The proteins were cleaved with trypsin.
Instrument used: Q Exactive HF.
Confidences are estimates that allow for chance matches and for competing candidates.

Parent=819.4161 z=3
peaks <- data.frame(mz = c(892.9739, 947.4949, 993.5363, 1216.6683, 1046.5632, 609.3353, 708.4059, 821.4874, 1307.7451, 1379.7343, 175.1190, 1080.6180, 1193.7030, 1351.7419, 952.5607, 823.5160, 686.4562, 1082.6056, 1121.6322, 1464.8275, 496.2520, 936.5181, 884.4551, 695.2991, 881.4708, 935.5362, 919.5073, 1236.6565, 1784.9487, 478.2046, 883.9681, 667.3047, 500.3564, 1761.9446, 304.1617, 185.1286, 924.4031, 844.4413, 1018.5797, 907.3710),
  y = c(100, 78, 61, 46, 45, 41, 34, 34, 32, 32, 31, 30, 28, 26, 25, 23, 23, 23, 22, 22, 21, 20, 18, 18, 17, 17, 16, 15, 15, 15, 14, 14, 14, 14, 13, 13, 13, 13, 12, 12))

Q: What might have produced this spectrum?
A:
  IAEN[+0.9840]EHPDISLDKGDIVIFSSR 95%

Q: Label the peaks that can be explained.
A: y1 = 175.1190, b2 = 185.1286, y4 = 496.2520, y5 = 609.3353, a6 = 667.3047, b6 = 695.2991, y6 = 708.4059, y7 = 821.4874, y16^2 = 881.4708, b8 = 907.3710, y8 = 936.5181, y9 = 993.5363, y10 = 1121.6322, y11 = 1236.6565, y16 = 1761.9446

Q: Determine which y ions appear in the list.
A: y1, y4, y5, y6, y7, y8, y9, y10, y11 and y16.

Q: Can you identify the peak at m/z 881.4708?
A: The ion at m/z 881.4708 is y16^2, corresponding to the last 16 residues (PDISLDKGDIVIFSSR), charge 2+.

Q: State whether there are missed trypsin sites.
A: 1 altogether: after K13.